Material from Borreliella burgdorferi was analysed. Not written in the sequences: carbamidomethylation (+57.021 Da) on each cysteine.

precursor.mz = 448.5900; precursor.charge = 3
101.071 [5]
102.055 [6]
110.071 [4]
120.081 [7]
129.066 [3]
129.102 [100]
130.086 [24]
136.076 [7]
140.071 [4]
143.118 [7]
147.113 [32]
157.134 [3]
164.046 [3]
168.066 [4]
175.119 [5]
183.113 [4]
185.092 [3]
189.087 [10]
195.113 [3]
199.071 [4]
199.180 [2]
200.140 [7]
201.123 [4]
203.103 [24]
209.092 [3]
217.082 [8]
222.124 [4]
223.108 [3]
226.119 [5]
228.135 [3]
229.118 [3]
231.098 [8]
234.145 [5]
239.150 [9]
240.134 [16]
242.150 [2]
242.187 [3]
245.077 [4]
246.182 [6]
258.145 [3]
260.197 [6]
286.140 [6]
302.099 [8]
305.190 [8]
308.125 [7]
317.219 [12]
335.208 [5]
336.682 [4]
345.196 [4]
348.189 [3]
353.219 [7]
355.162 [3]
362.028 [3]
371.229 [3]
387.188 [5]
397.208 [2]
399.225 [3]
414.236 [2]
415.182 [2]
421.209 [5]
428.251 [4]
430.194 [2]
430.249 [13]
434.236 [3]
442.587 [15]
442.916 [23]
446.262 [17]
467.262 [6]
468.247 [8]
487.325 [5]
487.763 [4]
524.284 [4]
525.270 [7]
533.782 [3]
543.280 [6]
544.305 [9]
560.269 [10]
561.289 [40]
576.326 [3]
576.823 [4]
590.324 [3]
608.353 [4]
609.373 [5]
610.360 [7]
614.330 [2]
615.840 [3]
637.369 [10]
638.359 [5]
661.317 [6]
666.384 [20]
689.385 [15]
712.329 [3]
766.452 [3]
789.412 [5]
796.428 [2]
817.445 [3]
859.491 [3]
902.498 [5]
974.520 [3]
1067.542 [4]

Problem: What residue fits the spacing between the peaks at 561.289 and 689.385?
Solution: Peak-to-peak difference 128.096; matches lysine (K), residue mass 128.095.

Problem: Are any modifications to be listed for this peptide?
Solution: Yes. To report: deamidation on N8.

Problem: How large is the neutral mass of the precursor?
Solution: 1342.748 Da, obtained as 3 × (m/z − 1.00728).

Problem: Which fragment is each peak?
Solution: y1 +K = 147.113, y2 +L = 260.197, y3 +G = 317.219, y4 +E = 446.262, y5 +N(deam) = 561.289, y6 +K = 689.385, y6²⁺ = 345.196, y8 +GL = 859.491, y8²⁺ = 430.249, y9 +D = 974.520, y9²⁺ = 487.763, y10²⁺ +L = 544.305, y11²⁺ +K = 608.353, y1-H2O = 129.102, y1-NH3 = 130.086, y2-H2O = 242.187, y4-H2O = 428.251, y5-H2O = 543.280, y6-NH3²⁺ = 336.682, b2-H2O = 239.150, b2-NH3 = 240.134, b2-H2O²⁺ = 120.081, b3-NH3 = 353.219, b4-H2O = 467.262, b4-NH3 = 468.247, b5-H2O = 524.284, b5-NH3 = 525.270, b6-H2O = 637.369, b7-NH3 = 766.452, b10-NH3 = 1067.542, b10-H2O²⁺ = 533.782, b11-H2O²⁺ = 590.324, a1 = 101.071, precursor-H2O³⁺ = 442.587, precursor-NH3³⁺ = 442.916, int. LD-CO = 201.123, int. N(deam)E-CO = 217.082, int. LD = 229.118, int. N(deam)E = 245.077, int. LDG = 286.140, int. N(deam)EG = 302.099, int. LDGL = 399.225, int. KLDG = 414.236, int. N(deam)EGL = 415.182, int. KN(deam)EG = 430.194, E immonium = 102.055

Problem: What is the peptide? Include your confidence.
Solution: QKLDGLKN(deam)EGLK, probability 0.99